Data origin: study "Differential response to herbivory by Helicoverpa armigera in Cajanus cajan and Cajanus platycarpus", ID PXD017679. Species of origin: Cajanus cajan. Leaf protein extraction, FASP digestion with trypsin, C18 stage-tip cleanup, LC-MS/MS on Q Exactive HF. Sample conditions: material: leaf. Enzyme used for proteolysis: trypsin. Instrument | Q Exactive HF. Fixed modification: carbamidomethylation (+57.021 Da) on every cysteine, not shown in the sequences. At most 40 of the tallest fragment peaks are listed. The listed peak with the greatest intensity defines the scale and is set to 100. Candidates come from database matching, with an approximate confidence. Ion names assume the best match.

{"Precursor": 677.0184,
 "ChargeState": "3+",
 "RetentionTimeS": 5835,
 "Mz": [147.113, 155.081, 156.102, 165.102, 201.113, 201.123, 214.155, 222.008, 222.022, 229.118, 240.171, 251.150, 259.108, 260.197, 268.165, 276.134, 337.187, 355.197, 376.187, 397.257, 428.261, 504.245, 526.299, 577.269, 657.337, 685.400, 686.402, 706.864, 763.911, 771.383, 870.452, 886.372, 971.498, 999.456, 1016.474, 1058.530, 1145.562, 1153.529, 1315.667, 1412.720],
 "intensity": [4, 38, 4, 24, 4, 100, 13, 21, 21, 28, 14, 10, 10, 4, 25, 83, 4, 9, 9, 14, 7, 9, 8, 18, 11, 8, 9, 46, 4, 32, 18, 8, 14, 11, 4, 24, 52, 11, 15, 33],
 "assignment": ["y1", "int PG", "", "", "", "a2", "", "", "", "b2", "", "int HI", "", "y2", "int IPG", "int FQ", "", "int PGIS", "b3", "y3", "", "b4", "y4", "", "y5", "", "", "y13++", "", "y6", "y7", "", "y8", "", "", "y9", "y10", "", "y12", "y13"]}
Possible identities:
- DIFQIPGISSTVNMEHIK [very high]
Chemical formula: C90H145N23O28S
Mass error: -0.8 ppm
Explained intensity: 75%
Cleavages seen: 15 of 17
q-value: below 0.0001
Taxon: Cajanus cajan
Observed mass: 2028.033 Da